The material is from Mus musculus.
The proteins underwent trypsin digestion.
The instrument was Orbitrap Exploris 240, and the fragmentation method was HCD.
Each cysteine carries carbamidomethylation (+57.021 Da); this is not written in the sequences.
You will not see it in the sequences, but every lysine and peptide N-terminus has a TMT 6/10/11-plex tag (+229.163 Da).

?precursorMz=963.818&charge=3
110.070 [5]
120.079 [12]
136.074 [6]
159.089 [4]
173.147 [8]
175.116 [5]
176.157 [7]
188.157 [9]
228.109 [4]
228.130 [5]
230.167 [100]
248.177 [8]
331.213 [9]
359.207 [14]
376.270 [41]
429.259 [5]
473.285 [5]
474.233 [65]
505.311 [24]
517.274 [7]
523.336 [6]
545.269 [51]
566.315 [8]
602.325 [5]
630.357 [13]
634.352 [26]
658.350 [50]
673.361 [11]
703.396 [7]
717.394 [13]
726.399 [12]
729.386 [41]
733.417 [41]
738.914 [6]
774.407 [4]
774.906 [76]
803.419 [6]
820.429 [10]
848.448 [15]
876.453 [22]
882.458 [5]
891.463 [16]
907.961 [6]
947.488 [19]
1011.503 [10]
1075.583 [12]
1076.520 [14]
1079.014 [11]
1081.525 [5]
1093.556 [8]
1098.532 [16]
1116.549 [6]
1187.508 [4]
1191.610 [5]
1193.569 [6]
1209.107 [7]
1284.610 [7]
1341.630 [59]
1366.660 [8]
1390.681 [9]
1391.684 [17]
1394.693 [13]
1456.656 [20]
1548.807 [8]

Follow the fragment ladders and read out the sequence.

For the precursor at m/z 963.818 in charge state 3+, the neutral mass is 2888.432 Da.

The y ions, taken from the C-terminus, build up from water plus a proton (19.018):
y1 376.270: +357.252 = K(+229.16)
y2 505.311: +129.041 = E
y3 634.352: +129.041 = E
y4 733.417: +99.065 = V
y5 848.448: +115.031 = D
y6 1011.503: +163.055 = Y
y7 1098.532: +87.029 = S
y8 1284.610: +186.078 = W
y9 1341.630: +57.020 = G
y10 1456.656: +115.026 = possibly D
From: last y ion; to: whole peptide (MH+); difference: 1432.78 = an open gap

Reading the b ions from the N-terminus, with a proton (1.007) as the start:
b1 359.207: +358.200 = E with the terminal +229.16
b2 474.233: +115.026 = D
b3 545.269: +71.036 = A
b4 658.350: +113.081 = L/I
b5 729.386: +71.036 = A
b6 876.453: +147.067 = F
b7 947.488: +71.035 = A
b8 1076.520: +129.032 = E
b10 1548.807: +472.287 = possibly D + K(+229.16)

b 1076.520 plus y 1456.656 differs from the neutral mass plus two protons by 357.27 = K(+229.16)

Reading, N- to C-terminus: EDALAFAEK{115.026}GWSYDVEEK (unresolved stretches are given as masses). Leu and Ile weigh the same, so both are written L.

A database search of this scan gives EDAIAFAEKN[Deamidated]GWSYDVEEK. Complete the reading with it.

115.026: N[Deamidated], 115.027 by calculation
Calculated mass 2888.469 Da; observed 2888.432 Da.

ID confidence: secure, 99%
Fragment assignments:
immonium F 120.079
immonium Y 136.074
immonium W 159.089
whole tag 230.167
a1 331.213
b1 359.207
y1 376.270
int. KN[Deamidated] 473.285
b2 474.233
y2 505.311
a3 517.274
b3 545.269
int. EKN[Deamidated] 602.325
a4 630.357
y3 634.352
b4 658.350
int. AEKN[Deamidated] 673.361
b9++ 717.394
b5 729.386
y4 733.417
b10++ 774.906
b11++ 803.419
y5 848.448
b6 876.453
b7 947.488
y6 1011.503
b8 1076.520
b15++ 1079.014
y7 1098.532
y15++ 1116.549
y8 1284.610
y9 1341.630
y10 1456.656
b10 1548.807